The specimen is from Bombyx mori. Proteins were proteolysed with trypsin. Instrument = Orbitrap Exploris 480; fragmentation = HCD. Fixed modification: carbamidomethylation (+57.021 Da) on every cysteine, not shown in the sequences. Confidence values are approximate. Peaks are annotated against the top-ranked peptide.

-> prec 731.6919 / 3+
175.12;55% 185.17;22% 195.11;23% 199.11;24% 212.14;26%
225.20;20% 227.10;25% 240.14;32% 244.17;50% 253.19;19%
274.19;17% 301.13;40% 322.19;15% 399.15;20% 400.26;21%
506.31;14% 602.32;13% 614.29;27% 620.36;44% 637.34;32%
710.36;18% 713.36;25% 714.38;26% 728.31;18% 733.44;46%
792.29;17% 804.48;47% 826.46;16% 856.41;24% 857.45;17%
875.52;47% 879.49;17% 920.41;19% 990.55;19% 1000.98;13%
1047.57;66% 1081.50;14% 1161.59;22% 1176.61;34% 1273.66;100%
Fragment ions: {"y1 +R": 175.12, "y2 +F": 322.19, "y4 +AL": 506.31, "y5 +N": 620.36, "y6 +L": 733.44, "y7 +A": 804.48, "y8 +A": 875.52, "y9 +D": 990.55, "y10 +G": 1047.57, "y11 +E": 1176.61, "y12 +P": 1273.66, "y12²⁺": 637.34, "b7": 920.41, "b2-CH4SO": 212.14, "b6-CH4SO": 728.31, "b7-CH4SO": 856.41, "b18-H2O²⁺": 1000.98, "prec-CH4SO³⁺": 710.36, "int. PE-CO": 199.11, "int. PE": 227.10, "int. PEGD": 399.15}
Candidate: KM[Oxidation]EEEEKPEGDAALNALFR
Confidence: 0.99
Modifications: oxidation on M2
Formula: C93H149N25O34S
Monoisotopic mass: 2192.0419 Da
Precursor error: +5.4 ppm
Explained intensity: 62%
Bonds covered: 11 of 18
Organism: Bombyx mori
Neutral mass: 2192.054 Da
Residues whose order the peaks leave open: K1-K7, A16-L17